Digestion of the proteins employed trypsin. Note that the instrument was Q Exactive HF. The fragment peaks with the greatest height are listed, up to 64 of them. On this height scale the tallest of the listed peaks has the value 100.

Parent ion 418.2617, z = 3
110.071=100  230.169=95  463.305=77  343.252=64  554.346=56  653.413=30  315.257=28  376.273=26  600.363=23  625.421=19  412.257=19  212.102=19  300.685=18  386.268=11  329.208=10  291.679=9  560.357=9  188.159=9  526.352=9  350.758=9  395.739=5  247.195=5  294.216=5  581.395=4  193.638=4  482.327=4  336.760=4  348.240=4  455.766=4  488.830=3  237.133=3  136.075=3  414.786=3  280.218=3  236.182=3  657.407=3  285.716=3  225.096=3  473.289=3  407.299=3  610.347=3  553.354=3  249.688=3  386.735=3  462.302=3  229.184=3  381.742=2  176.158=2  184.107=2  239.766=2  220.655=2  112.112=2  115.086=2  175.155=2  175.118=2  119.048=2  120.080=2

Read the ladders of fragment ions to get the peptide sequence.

The precursor, m/z 418.2617 with charge state 3+, has neutral mass 1251.763 Da.

The y series is read from the C-terminus and starts from water plus a proton (19.018):
y1 376.273: +357.255 = K(+229.16)
y2 463.305: +87.032 = S
y3 600.363: +137.058 = H
Taking the last y ion from MH+ leaves 652.41 = residues not identified by this step

b series, read from the N-terminus, beginning at a proton (1.007):
b1 343.252: +342.245 = L/I with the terminal +229.16
b3 554.346: +211.094 = a gap that may be N + P (this step gives no order)
b4 653.413: +99.067 = V
From: last b ion; to: whole peptide (MH+ - H2O); difference: 581.35 = residues not identified by this step

Reading, N- to C-terminus: [+229.1629]-L{211.094}VHSK[+229.1629] (unresolved stretches are given as masses). L is written for L/I.

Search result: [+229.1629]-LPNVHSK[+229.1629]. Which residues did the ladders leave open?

Gap 211.094 -> PN (211.096)
Total: 1251.771 Da calculated, 1251.763 Da from the precursor.

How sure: near certain
Fragment ions:
immonium H 110.071
PN-CO internal 184.107
PN internal 212.102
HS internal 225.096
whole tag 230.169
VH internal 237.133
y3-H2O^2 291.679
y3^2 300.685
a1 315.257
b1 343.252
y1 376.273
b5-H2O^2 386.735
b5^2 395.739
p-H2O^3 412.257
y6^2 455.766
y2 463.305
a3 526.352
b3 554.346
y3 600.363
a4 625.421
b4 653.413